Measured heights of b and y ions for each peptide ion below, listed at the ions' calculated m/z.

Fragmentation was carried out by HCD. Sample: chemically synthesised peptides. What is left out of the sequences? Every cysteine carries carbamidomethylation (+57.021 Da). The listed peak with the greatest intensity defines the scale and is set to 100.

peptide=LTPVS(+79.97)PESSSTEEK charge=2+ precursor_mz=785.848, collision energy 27
147.1128	2	y1
215.1390	4	b2
276.1554	3	y2
678.7820	100	y12(2+)
680.3098	4	y6
729.3058	6	y13(2+)
767.3417	3	y7
896.3843	1	y8
993.4371	16	y9
1160.4354	7	y10
1356.5566	4	y12

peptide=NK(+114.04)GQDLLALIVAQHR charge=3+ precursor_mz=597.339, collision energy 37
175.1190	28	y1
256.1404	3	y4(2+)
305.6746	7	y5(2+)
312.1779	8	y2
357.1881	15	b2
362.2166	4	y6(2+)
385.6932	2	b6(2+)
414.2096	5	b3
418.7587	2	y7(2+)
440.2365	15	y3
442.2352	3	b7(2+)
477.7538	3	b8(2+)
511.2736	62	y4
542.2681	3	b4
610.3420	100	y5
657.2951	16	b5
723.4260	66	y6
770.3792	34	b6
836.5101	38	y7
838.4838	3	y14(2+)
883.4632	12	b7
907.5472	38	y8
954.5003	21	b8
1020.6313	10	y9
1067.5844	9	b9

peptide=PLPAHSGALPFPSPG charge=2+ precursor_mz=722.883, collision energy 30
173.0921	100	y2
211.1441	7	b2
260.1241	6	y3
357.1768	35	y4
379.2340	1	b4
422.7374	4	b9(2+)
471.2638	7	b10(2+)
504.2453	3	y5
516.2929	3	b5
544.7980	5	b11(2+)
593.3244	2	b12(2+)
601.2980	10	y6
603.3250	3	b6
714.3821	4	y7
731.3835	11	b8
844.4676	41	b9
941.5203	3	b10
1088.5887	41	b11
1234.6215	5	y13
1272.6736	9	b13

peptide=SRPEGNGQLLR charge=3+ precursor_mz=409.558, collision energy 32
175.1190	54	y1
201.1472	3	y3(2+)
244.1404	38	b2
264.1323	3	b5(2+)
288.2030	80	y2
321.1537	2	b6(2+)
341.1932	2	b3
349.6645	10	b7(2+)
401.2871	100	y3
470.2358	26	b4
527.2573	27	b5
529.3456	18	y4
586.3671	21	y5
641.3002	15	b6
698.3217	32	b7
700.4100	2	y6
757.4315	2	y7
826.3802	5	b8

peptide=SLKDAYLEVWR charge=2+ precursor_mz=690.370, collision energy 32
175.1190	11	y1
201.1234	8	b2
329.2183	2	b3
361.1983	8	y2
444.2453	19	b4
460.2667	13	y3
515.2824	10	b5
589.3093	19	y4
590.3115	75	y9(2+)
646.8535	4	y10(2+)
678.3457	4	b6
702.3933	30	y5
791.4298	2	b7
865.4567	38	y6
920.4724	1	b8
936.4938	52	y7
1019.5408	1	b9
1051.5208	100	y8
1179.6157	25	y9

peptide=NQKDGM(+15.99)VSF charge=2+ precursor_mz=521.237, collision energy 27
166.0863	55	y1
243.1088	31	b2
253.1183	100	y2
345.6474	16	b6(2+)
352.1867	5	y3
371.2037	2	b3
395.1816	23	b7(2+)
438.6976	46	b8(2+)
464.2157	4	y8(2+)
486.2307	3	b4
499.2221	1	y4
543.2521	3	b5
556.2436	1	y5
671.2705	2	y6
690.2875	33	b6
789.3560	48	b7
799.3655	49	y7
876.3880	17	b8
927.4241	2	y8

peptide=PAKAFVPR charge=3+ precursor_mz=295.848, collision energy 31
136.5895	5	y2(2+)
169.0972	5	b2
175.1190	44	y1
186.1237	2	y3(2+)
258.1525	2	b5(2+)
272.1717	100	y2
297.1921	5	b3
359.2239	3	y6(2+)
368.2292	9	b4
371.2401	11	y3
515.2977	3	b5
518.3085	10	y4
589.3456	22	y5

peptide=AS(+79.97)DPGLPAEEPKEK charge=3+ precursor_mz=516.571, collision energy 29
147.1128	7	y1
239.0428	3	b2
251.1552	6	y4(2+)
276.1554	4	y2
380.1978	3	y6(2+)
404.2504	2	y3
464.2427	93	y8(2+)
501.3031	32	y4
520.7848	5	y9(2+)
549.2955	7	y10(2+)
597.8219	64	y11(2+)
621.2280	2	b6
630.3457	11	y5
759.3883	23	y6
830.4254	19	y7
927.4782	100	y8
1097.5837	3	y10

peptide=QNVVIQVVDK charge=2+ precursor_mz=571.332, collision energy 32
147.1128	17	y1
243.1088	33	b2
262.1397	39	y2
342.1772	21	b3
351.2133	3	y6(2+)
361.2082	34	y3
400.7475	2	y7(2+)
441.2456	3	b4
460.2766	29	y4
588.3351	43	y5
682.3882	1	b6
701.4192	100	y6
800.4876	73	y7
899.5560	30	y8
995.5520	1	b9
1013.5990	8	y9

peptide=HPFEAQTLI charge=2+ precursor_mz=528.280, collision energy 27
132.1019	39	y1
235.1190	15	b2
245.1860	28	y2
291.6372	4	b5(2+)
355.6665	15	b6(2+)
406.1903	26	b7(2+)
511.2299	10	b4
545.3293	4	y5
582.2671	17	b5
710.3256	42	b6
811.3734	100	b7
924.4574	30	b8

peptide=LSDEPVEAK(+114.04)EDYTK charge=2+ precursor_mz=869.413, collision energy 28
147.1128	7	y1
201.1234	8	b2
248.1605	8	y2
316.1503	17	b3
411.2238	8	y3
445.1929	23	b4
526.2507	5	y4
641.3141	6	b6
647.3197	82	y10(2+)
655.2933	14	y5
711.8410	6	y11(2+)
769.3545	11	y12(2+)
770.3567	3	b7
812.8705	10	y13(2+)
897.4312	21	y6
968.4683	31	y7
1097.5110	42	y8
1196.5793	13	y9
1293.6321	100	y10
1422.6747	4	y11
1537.7017	4	y12

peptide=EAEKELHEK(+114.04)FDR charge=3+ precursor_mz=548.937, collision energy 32
175.1190	58	y1
201.0870	22	b2
290.1459	12	y2
330.1296	4	b3
404.7010	4	y5(2+)
419.2087	5	b7(2+)
437.2143	40	y3
458.2245	5	b4
473.2305	82	y6(2+)
483.7300	3	b8(2+)
529.7725	67	y7(2+)
587.2672	8	b5
594.2938	58	y8(2+)
604.7990	3	b9(2+)
658.3413	100	y9(2+)
678.3331	3	b10(2+)
679.3522	66	y4
700.3512	6	b6
722.8626	72	y10(2+)
735.8466	10	b11(2+)
758.3812	26	y11(2+)
808.3948	98	y5
837.4101	5	b7
945.4537	35	y6
966.4527	3	b8
1058.5377	11	y7
1187.5803	9	y8